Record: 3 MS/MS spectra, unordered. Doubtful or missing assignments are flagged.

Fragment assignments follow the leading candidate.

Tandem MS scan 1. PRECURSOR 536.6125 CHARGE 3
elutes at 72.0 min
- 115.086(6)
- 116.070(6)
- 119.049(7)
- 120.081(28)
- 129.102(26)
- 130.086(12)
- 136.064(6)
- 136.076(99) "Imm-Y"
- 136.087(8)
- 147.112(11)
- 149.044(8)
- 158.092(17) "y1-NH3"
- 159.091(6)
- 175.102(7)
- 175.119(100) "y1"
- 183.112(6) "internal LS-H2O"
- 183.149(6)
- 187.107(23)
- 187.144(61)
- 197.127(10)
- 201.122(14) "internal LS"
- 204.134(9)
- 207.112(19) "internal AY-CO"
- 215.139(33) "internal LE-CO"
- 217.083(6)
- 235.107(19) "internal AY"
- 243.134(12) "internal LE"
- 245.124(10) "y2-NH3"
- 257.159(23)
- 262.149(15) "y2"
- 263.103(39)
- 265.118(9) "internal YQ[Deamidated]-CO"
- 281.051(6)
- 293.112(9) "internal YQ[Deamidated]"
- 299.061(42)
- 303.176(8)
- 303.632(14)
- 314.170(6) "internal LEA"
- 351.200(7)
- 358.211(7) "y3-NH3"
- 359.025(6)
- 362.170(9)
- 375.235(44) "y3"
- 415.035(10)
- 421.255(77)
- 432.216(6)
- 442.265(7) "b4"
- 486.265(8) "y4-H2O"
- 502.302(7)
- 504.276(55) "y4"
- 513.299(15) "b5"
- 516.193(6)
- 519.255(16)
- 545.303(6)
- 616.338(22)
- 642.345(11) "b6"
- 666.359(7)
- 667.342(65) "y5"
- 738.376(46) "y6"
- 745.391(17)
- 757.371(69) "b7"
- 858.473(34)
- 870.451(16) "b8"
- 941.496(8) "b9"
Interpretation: KLEAAEDIAYQ[Deamidated]LSR
Assignment confidence: 99%
Mods: deamidation on Q11
Order not fixed by the main ion series: K1-A4

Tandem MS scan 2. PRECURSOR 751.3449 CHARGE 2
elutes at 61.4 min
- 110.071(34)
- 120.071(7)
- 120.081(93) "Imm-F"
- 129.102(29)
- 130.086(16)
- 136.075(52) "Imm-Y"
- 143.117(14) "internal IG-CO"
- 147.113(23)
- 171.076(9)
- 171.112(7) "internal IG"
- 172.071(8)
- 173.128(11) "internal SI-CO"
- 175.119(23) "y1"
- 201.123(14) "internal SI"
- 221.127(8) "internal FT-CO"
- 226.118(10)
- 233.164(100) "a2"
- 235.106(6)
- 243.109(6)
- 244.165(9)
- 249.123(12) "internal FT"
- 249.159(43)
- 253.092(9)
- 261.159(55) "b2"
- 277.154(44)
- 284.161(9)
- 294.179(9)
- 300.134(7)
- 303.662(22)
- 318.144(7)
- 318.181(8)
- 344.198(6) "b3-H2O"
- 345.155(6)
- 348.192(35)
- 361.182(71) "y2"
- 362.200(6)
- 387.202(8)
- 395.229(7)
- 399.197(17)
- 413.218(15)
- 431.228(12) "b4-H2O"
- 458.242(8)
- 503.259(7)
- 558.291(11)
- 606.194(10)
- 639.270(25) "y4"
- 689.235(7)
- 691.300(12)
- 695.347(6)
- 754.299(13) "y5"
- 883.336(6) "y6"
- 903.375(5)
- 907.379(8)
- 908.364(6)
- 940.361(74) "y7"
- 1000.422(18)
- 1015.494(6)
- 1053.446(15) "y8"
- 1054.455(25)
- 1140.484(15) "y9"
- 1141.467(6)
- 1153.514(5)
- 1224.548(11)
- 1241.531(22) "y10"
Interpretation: IFTSIGEDYDE[Carbamidomethyl]R
Assignment confidence: 90%
Mods: carbamidomethylation on E11
Order not fixed by the main ion series: I1-F2, Y9-D10

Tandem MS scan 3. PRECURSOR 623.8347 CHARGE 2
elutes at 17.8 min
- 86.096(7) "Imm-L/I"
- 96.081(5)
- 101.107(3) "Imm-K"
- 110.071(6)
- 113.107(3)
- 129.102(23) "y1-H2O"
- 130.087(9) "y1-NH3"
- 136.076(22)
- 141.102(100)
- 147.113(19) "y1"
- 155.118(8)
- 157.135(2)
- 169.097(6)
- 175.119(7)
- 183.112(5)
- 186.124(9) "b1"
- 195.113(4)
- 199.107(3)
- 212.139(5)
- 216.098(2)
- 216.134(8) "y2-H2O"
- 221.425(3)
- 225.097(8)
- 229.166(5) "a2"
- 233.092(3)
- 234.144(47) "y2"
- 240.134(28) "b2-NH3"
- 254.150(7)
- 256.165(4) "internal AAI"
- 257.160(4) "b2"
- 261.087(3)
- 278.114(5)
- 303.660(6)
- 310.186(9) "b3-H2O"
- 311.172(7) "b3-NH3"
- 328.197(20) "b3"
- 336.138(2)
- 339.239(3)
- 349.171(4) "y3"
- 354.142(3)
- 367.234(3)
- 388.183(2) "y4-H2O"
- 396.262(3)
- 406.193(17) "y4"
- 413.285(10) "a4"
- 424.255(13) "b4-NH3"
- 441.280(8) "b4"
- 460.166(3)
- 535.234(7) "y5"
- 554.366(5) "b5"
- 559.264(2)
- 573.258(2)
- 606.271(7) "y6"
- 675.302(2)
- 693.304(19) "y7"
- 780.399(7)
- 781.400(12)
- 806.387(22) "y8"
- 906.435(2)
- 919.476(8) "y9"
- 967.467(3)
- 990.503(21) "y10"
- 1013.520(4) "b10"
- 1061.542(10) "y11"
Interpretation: [Carbamidomethyl]-KAAIISAEGDSK
Assignment confidence: 50%
Lower-ranked matches: K[Carbamidomethyl]AAIISAEGDSK 40%
The doubt is over which residue is modified.

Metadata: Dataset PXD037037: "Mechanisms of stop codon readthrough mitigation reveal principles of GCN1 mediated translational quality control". The study covers Caenorhabditis elegans and Homo sapiens. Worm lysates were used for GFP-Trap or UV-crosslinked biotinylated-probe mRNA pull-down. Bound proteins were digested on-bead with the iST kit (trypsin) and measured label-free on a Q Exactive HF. The sample was digested using trypsin. Fragmentation: HCD; instrument: Q Exactive HF.